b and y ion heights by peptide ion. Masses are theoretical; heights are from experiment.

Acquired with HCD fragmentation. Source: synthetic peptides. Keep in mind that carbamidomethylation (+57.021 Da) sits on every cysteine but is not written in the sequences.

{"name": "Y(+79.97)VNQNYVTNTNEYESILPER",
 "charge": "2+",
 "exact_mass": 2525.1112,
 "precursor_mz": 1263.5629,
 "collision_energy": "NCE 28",
 "ms2": {"175.119": [10, "y1"],"304.162": [3, "y2"],"343.105": [9, "b2"],"401.214": [100, "y3"],"457.148": [5, "b3"],"514.298": [51, "y4"],"585.207": [13, "b4"],"627.382": [2, "y5"],"699.250": [9, "b5"],"714.414": [24, "y6"],"843.457": [10, "y7"],"862.313": [23, "b6"],"961.382": [8, "b7"],"1006.520": [11, "y8"],"1135.563": [5, "y9"],"1249.606": [10, "y10"],"1350.654": [9, "y11"],"1464.697": [11, "y12"],"1565.744": [24, "y13"],"1664.813": [8, "y14"],"1827.876": [2, "y15"]}}

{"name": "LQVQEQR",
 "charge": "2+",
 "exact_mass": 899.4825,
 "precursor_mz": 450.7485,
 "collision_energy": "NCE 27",
 "ms2": {"175.119": [4, "y1"],"242.150": [52, "b2"],"280.643": [2, "y4²⁺"],"303.178": [7, "y2"],"330.177": [2, "y5²⁺"],"341.218": [5, "b3"],"394.206": [4, "y6²⁺"],"432.220": [11, "y3"],"560.279": [32, "y4"],"659.347": [100, "y5"],"787.406": [11, "y6"]}}

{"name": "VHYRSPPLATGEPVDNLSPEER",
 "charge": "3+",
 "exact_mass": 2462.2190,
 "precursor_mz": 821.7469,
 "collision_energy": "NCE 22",
 "ms2": {"175.119": [2, "y1"],"237.135": [8, "b2"],"304.162": [3, "y2"],"400.198": [1, "b3"],"419.222": [2, "b7²⁺"],"475.764": [5, "b8²⁺"],"511.283": [14, "b9²⁺"],"530.257": [22, "y4"],"556.299": [2, "b4"],"561.806": [14, "b10²⁺"],"578.286": [98, "y10²⁺"],"590.317": [11, "b11²⁺"],"617.289": [27, "y5"],"642.807": [4, "y11²⁺"],"643.331": [4, "b5"],"654.838": [100, "b12²⁺"],"671.318": [4, "y12²⁺"],"703.365": [8, "b13²⁺"],"721.842": [6, "y13²⁺"],"730.373": [7, "y6"],"752.899": [12, "b14²⁺"],"757.360": [2, "y14²⁺"],"810.412": [15, "b15²⁺"],"844.416": [10, "y7"],"867.434": [8, "b16²⁺"],"910.955": [3, "y17²⁺"],"923.976": [24, "b17²⁺"],"950.521": [4, "b8"],"959.443": [16, "y8"],"967.492": [18, "b18²⁺"],"1021.558": [8, "b9"],"1058.511": [5, "y9"],"1080.540": [2, "b20²⁺"],"1114.053": [6, "y20²⁺"],"1122.605": [4, "b10"],"1145.061": [1, "b21²⁺"],"1155.564": [53, "y10"],"1179.627": [3, "b11"],"1284.607": [2, "y11"],"1308.670": [33, "b12"],"1341.628": [5, "y12"],"1442.676": [3, "y13"]}}

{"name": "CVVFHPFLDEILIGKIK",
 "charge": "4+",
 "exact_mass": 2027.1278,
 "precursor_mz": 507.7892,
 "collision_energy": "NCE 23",
 "ms2": {"260.106": [18, "b2"],"279.702": [21, "y5²⁺"],"322.155": [6, "b5²⁺"],"336.244": [21, "y6²⁺"],"359.175": [6, "b3"],"392.786": [6, "y7²⁺"],"445.313": [67, "y4"],"462.618": [30, "y12³⁺"],"557.327": [12, "y14³⁺"],"558.271": [12, "b9²⁺"],"558.397": [85, "y5"],"590.350": [64, "y15³⁺"],"622.792": [100, "b10²⁺"],"643.302": [12, "b5"],"671.481": [30, "y6"],"679.334": [30, "b11²⁺"],"693.424": [18, "y12²⁺"],"735.876": [6, "b12²⁺"],"1244.577": [21, "b10"],"1357.661": [3, "b11"]}}

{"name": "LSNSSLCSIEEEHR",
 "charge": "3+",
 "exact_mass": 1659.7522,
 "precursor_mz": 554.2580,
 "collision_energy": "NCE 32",
 "ms2": {"175.119": [45, "y1"],"201.123": [77, "b2"],"312.178": [30, "y2"],"402.198": [10, "b4"],"441.220": [21, "y3"],"530.230": [26, "y8²⁺"],"570.263": [47, "y4"],"586.772": [14, "y9²⁺"],"630.288": [33, "y10²⁺"],"673.804": [32, "y11²⁺"],"699.306": [100, "y5"],"730.825": [32, "y12²⁺"],"774.341": [37, "y13²⁺"],"812.390": [39, "y6"],"899.422": [94, "y7"],"1059.452": [79, "y8"],"1172.536": [24, "y9"],"1259.568": [10, "y10"]}}

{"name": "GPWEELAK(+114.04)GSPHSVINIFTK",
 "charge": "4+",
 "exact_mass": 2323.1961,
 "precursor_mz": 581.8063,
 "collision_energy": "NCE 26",
 "ms2": {"147.113": [12, "y1"],"155.081": [28, "b2"],"248.160": [8, "y2"],"341.161": [18, "b3"],"395.229": [11, "y3"],"470.203": [9, "b4"],"513.256": [9, "b8²⁺"],"514.619": [32, "y13³⁺"],"529.803": [12, "y9²⁺"],"538.298": [49, "y14³⁺"],"575.993": [21, "y15³⁺"],"578.330": [19, "y10²⁺"],"599.246": [20, "b5"],"619.007": [13, "y16³⁺"],"622.356": [12, "y5"],"650.356": [100, "y12²⁺"],"712.330": [23, "b6"],"724.048": [74, "y18³⁺"],"735.440": [19, "y6"],"771.425": [46, "y13²⁺"],"783.367": [16, "b7"],"806.944": [33, "y14²⁺"],"863.486": [21, "y15²⁺"],"921.540": [24, "y8"],"928.007": [18, "y16²⁺"],"992.529": [14, "y17²⁺"]}}

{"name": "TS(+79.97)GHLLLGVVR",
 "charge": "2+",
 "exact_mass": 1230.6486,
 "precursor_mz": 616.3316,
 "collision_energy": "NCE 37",
 "ms2": {"175.119": [18, "y1"],"274.187": [4, "y2"],"373.256": [3, "y3"],"430.277": [38, "y4"],"453.798": [13, "y8²⁺"],"543.361": [54, "y5"],"656.445": [100, "y6"],"769.529": [79, "y7"],"906.588": [6, "y8"],"963.610": [1, "y9"]}}

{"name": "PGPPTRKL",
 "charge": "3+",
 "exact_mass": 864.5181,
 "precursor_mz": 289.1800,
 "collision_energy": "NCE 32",
 "ms2": {"132.102": [2, "y1"],"155.081": [27, "b2"],"252.134": [3, "b3"],"260.197": [4, "y2"],"307.703": [4, "y5²⁺"],"356.229": [5, "y6²⁺"],"416.298": [4, "y3"],"517.346": [13, "y4"],"614.398": [100, "y5"]}}

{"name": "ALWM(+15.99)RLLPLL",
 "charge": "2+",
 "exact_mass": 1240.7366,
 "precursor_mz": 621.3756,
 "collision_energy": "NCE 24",
 "ms2": {"132.102": [12, "y1"],"185.128": [4, "b2"],"245.186": [31, "y2"],"342.239": [70, "y3"],"394.218": [3, "b6²⁺"],"450.760": [10, "b7²⁺"],"455.323": [5, "y4"],"499.286": [46, "b8²⁺"],"529.315": [11, "y8²⁺"],"555.828": [15, "b9²⁺"],"787.428": [7, "b6"],"871.543": [4, "y7"],"900.512": [100, "b7"],"997.565": [70, "b8"],"1057.623": [7, "y8"]}}

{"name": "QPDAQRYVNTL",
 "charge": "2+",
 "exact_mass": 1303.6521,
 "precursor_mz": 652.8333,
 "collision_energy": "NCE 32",
 "ms2": {"132.102": [52, "y1"],"233.150": [100, "y2"],"347.193": [14, "y3"],"587.286": [86, "b10²⁺"],"588.804": [14, "y10²⁺"],"765.425": [38, "y6"],"859.406": [33, "b7"],"893.484": [33, "y7"],"964.521": [38, "y8"],"1079.548": [86, "y9"]}}